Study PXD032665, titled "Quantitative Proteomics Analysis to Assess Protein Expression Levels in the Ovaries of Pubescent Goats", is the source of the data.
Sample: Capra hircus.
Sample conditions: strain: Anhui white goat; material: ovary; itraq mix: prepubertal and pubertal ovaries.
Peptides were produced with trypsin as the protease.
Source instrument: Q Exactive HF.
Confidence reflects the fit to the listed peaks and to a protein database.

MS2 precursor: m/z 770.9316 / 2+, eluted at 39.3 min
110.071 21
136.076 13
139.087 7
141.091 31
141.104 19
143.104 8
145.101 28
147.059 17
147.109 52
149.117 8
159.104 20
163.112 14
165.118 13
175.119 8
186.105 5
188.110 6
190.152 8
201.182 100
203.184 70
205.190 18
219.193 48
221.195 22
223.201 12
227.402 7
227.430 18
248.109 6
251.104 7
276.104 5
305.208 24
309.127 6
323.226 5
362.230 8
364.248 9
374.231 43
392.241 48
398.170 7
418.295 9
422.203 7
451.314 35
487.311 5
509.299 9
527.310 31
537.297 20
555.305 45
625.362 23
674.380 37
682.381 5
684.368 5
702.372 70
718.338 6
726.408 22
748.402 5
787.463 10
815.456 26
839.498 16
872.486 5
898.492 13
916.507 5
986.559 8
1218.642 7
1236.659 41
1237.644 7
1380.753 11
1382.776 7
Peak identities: 451.314 -> y1 +K(+304.21) | 625.362 -> y2 +C(+71.04) | 726.408 -> y3 +T | 839.498 -> y4 +L | 986.559 -> y5 +F | 392.241 -> b1 +(+304.21)-S | 555.305 -> b2 +Y | 702.372 -> b3 +F | 815.456 -> b4 +L | 916.507 -> b5 +T | 537.297 -> b2-H2O | 684.368 -> b3-H2O | 898.492 -> b5-H2O | 364.248 -> a1 | 527.310 -> a2 | 674.380 -> a3 | 787.463 -> a4 | 136.076 -> imm Y | 305.208 -> intact tag
Match: (+304.21)-SYFLTC(+71.04)K(+304.21) (prob. 90%)
Modifications: an iTRAQ 8-plex tag on the N-terminus, propionamide on C6 and an iTRAQ 8-plex tag on K7; Elemental formula: C57[13C]14H113N15[15N]2O18S; Calculated monoisotopic mass: 1539.8581 Da; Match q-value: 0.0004; Stretches of unproven order: none